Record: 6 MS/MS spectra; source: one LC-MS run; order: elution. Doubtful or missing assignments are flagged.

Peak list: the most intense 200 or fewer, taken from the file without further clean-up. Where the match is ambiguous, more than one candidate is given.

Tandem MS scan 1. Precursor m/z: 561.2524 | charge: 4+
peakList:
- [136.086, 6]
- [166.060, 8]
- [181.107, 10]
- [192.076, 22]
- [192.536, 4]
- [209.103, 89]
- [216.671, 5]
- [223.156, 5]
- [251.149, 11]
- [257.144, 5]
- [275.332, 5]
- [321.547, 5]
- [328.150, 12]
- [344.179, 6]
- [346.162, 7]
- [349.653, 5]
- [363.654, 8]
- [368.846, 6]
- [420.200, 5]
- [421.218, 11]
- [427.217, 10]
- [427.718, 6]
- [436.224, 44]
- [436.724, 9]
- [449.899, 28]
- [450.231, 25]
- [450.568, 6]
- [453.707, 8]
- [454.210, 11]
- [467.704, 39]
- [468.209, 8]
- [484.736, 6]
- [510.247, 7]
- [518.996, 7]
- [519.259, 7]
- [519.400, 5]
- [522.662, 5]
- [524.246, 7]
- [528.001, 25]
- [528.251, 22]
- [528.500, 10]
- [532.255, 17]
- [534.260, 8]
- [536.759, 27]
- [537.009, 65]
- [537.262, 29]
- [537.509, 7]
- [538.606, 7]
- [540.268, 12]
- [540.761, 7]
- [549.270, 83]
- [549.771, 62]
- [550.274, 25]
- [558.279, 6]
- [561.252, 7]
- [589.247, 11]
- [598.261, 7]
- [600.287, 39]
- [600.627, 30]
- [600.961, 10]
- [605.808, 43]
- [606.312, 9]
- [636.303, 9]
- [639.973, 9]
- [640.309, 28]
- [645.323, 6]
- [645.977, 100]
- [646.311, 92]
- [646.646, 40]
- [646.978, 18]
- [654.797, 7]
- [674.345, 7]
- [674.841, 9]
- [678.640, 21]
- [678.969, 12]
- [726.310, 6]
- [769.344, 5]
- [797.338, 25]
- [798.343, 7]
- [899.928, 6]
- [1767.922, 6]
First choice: AHHGEAGHHLPEPSS[Phospho]RETGR (35%); else AHHGEAGHHLPEPSSRET[Phospho]GR (30%); else AHHGEAGHHLPEPS[Phospho]SRETGR (20%)
The peaks do not settle the modification site.
Organism: Homo sapiens
Fragment assignments (best match):
181.107	a2+
209.103	b2+
223.156	internal HL-CO
251.149	internal HL
328.150	b3-H2O+
344.179	y6-H3PO4++
346.162	b3+
436.224	y8-H3PO4++
436.724	y8-H3PO4++ isotope
467.704	b9++
468.209	b9++ isotope
524.246	b10++
528.251	y13+++
536.759	precursor-H3PO4++++
537.009	precursor-H3PO4++++ isotope
537.262	precursor-H3PO4++++ 2nd isotope
537.509	precursor-H3PO4++++ 3rd isotope
549.270	y10-H3PO4++
549.771	y10-H3PO4++ isotope
550.274	y10-H3PO4++ 2nd isotope
561.252	precursor++++
589.247	y10-H2O++
598.261	y10++
605.808	y11-H3PO4++
606.312	y11-H3PO4++ isotope
654.797	y11++
674.345	y12-H3PO4++
674.841	y12-H3PO4++ isotope
678.640	y18+++
678.969	y18+++ isotope
769.344	a8+
797.338	b8+
798.343	b8+ isotope
899.928	y17-H3PO4++

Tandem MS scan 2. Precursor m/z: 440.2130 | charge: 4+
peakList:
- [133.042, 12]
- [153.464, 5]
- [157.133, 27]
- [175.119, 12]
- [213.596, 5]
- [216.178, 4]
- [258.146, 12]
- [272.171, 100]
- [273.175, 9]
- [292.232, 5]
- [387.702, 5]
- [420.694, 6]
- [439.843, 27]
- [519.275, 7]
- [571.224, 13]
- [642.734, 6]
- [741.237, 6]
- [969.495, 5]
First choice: M[Oxidation]C[Carbamidomethyl]GIFAYLNYHVPR via the M+1 peak (40%); else MC[Carbamidomethyl]GIFAYLNYH[Oxidation]VPR via the M+1 peak (5%)
The peaks do not settle the modification site.
Fragment assignments (best match):
133.042	C(cam) immonium
175.119	y1+
272.171	y2+
273.175	y2+ isotope

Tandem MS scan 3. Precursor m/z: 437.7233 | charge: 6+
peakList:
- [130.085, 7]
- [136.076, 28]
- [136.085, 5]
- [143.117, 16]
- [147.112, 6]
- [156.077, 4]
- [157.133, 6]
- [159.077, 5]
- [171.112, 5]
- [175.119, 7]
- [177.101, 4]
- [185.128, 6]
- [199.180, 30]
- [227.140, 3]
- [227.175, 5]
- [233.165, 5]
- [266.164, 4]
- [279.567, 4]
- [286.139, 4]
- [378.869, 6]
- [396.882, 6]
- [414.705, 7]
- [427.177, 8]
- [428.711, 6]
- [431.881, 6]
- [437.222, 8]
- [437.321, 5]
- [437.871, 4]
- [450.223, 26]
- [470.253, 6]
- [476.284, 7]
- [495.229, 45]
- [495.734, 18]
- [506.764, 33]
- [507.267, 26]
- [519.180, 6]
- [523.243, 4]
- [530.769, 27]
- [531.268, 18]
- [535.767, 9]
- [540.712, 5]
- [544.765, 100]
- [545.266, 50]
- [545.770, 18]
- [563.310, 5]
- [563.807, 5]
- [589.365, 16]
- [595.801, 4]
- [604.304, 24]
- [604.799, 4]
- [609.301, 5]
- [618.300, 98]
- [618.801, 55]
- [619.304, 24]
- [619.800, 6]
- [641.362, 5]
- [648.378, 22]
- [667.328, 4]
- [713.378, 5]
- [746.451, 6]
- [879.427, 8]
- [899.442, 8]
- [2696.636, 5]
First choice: SGSHRPHTEVFPYILADDKWHK via the M+1 peak (90%)
Monoisotopic mass: 2619.2983 Da; Share of listed intensity explained: 72%; Organism: Homo sapiens
Fragment assignments:
130.085	y1-NH3+
136.076	Y immonium
147.112	y1+
157.133	internal LA-CO
185.128	internal LA
199.180	internal IL-CO
227.175	internal IL
266.164	y2-H2O+
414.705	y6++
450.223	y7++
470.253	y3+
495.229	b9++
495.734	b9++ isotope
506.764	y8++
507.267	y8++ isotope
535.767	b10-H2O++
544.765	b10++
545.266	b10++ isotope
545.770	b10++ 2nd isotope
563.310	y9++
563.807	y9++ isotope
604.304	b6-H2O+
609.301	b11-H2O++
618.300	b11++
618.801	b11++ isotope
619.304	b11++ 2nd isotope
619.800	b11++ 3rd isotope
713.378	y5+
899.442	y7+

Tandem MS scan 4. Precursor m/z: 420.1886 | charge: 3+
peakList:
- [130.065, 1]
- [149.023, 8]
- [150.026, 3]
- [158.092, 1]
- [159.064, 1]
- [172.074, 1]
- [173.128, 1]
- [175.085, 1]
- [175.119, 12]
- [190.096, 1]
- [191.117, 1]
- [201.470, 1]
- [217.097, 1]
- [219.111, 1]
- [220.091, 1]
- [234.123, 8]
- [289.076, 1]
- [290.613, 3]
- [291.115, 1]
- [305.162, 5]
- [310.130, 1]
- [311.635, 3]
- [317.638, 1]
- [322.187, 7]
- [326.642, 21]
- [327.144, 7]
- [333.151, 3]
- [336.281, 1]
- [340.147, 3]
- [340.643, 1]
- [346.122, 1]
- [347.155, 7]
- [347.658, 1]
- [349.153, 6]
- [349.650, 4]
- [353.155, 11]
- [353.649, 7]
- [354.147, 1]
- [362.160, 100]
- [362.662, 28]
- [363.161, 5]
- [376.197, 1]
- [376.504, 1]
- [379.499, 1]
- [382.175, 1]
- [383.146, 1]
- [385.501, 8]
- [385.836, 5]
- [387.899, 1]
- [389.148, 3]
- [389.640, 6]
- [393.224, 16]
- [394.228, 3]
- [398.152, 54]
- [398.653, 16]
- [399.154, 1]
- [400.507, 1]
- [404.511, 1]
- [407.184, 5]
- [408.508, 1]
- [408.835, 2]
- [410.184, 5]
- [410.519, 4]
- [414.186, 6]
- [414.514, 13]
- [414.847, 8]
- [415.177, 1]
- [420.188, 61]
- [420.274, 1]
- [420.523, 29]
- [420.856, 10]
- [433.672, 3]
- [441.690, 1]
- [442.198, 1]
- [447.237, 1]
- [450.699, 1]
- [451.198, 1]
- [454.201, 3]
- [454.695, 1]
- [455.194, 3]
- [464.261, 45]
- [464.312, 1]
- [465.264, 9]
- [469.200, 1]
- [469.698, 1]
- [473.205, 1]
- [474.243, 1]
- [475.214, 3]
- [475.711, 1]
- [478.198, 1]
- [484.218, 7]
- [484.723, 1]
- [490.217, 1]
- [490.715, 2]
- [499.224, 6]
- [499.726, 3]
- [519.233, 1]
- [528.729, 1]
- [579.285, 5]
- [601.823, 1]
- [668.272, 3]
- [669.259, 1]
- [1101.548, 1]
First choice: NFPSPVDAAFR plus a calcium ion in place of two protons (+37.947 Da), site not determined (90%)
Organism: Homo sapiens
Fragment assignments:
158.092	y1-NH3+
175.119	y1+
234.123	a2+
305.162	y2-NH3+
322.187	y2+
333.151	y9+++
376.197	y3-NH3+
382.175	y10+++
393.224	y3+
394.228	y3+ isotope
407.184	y7++
414.186	precursor-H2O+++
414.514	precursor-NH3+++
414.847	precursor-NH3+++ isotope
420.188	precursor+++
420.523	precursor+++ isotope
420.856	precursor+++ 2nd isotope
441.690	y8-H2O++
447.237	y4-NH3+
450.699	y8++
451.198	y8++ isotope
464.261	y4+
465.264	y4+ isotope
490.217	y9-H2O++
490.715	y9-NH3++
499.224	y9++
499.726	y9++ isotope

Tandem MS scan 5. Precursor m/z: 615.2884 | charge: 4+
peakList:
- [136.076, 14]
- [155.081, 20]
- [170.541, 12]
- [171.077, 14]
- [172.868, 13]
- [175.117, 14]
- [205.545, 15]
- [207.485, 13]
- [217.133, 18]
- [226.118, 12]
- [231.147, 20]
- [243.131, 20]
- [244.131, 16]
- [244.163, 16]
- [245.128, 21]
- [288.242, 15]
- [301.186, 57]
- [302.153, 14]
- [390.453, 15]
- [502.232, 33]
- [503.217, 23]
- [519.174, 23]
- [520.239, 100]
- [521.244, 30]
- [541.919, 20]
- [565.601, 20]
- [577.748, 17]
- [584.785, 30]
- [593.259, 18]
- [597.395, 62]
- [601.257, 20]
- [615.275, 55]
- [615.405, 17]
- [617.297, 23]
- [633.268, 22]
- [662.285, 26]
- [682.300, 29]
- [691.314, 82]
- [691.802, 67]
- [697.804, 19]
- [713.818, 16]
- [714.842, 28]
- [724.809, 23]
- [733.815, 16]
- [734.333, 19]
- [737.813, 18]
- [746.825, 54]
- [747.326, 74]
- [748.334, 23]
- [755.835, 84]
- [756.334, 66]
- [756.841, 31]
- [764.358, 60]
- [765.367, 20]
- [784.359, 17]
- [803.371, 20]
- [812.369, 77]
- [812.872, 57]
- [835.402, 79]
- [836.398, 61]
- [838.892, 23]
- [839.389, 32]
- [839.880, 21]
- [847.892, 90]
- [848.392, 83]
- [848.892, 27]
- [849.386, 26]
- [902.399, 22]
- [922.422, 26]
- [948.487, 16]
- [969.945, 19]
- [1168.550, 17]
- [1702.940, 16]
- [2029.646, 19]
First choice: KDEFPFALEVQTLPQTC[Carbamidomethyl]DGPK plus a potassium ion in place of a proton (+37.956 Da), site not determined (90%)
Organism: Bos taurus
Fragment assignments:
155.081	internal GP
217.133	internal FP-CO
226.118	b2-H2O+
243.131	internal LE
244.131	b2+
244.163	y2+
245.128	internal FP
301.186	y3+
502.232	b4-H2O+
503.217	b4-NH3+
520.239	b4+
521.244	b4+ isotope
577.748	y10++
617.297	b5+
633.268	y11-NH3++
682.300	y12-H2O++
691.314	y12++
746.825	y13-H2O++
747.326	b6-NH3+
748.334	b6-NH3+ isotope
755.835	y13++
756.334	y13++ isotope
756.841	y13++ 2nd isotope
764.358	b6+
765.367	b6+ isotope
803.371	y14-H2O++
812.369	y14++
812.872	y14++ isotope
835.402	b7+
836.398	b7+ isotope
838.892	y15-H2O++
839.389	y15-NH3++
847.892	y15++
848.392	y15++ isotope
848.892	y15++ 2nd isotope
849.386	y15++ 3rd isotope
948.487	b8+
969.945	y17++

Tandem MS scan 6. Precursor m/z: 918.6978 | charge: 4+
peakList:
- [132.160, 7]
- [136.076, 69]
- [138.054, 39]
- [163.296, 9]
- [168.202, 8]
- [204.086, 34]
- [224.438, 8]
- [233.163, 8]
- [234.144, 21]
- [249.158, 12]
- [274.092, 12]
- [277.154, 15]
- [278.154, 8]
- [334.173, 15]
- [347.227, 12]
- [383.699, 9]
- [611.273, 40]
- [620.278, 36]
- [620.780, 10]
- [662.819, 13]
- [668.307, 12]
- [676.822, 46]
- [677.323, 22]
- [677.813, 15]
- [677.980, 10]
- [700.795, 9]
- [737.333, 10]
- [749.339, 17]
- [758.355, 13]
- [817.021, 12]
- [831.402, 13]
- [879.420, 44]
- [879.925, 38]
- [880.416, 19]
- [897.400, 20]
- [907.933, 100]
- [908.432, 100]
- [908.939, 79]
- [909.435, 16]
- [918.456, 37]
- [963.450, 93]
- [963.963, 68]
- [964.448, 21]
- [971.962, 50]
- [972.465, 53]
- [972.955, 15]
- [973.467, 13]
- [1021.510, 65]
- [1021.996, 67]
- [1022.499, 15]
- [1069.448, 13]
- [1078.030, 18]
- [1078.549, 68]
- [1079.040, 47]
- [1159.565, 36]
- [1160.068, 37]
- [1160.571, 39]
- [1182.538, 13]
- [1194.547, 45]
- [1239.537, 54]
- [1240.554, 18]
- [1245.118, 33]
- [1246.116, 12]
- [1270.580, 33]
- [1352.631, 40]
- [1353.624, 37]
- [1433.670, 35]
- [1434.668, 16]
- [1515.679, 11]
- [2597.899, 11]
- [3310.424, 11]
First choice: DQYIIFGTEDGIYTLNLNELHEATMEQLFPR via the M+1 peak (55%)
Fragment assignments:
136.076	Y immonium
334.173	internal GIY
1021.510	y8+
1078.549	y18++
1182.538	b10+
1239.537	b11+
1245.118	y21++
1352.631	b12+
1353.624	b12+ isotope
1515.679	b13+

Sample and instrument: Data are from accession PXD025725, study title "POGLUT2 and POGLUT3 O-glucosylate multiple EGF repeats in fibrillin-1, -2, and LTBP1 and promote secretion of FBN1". Source species: Homo sapiens. Sample details: strain: HEK293T; material: recombinant protein purified from conditioned medium; genotype: POGLUT2 and POGLUT3 double knockout; protein: FBN2 N-terminal fragment. Peptides were generated by digestion with trypsin. The instrument was Q Exactive, and the fragmentation method was HCD.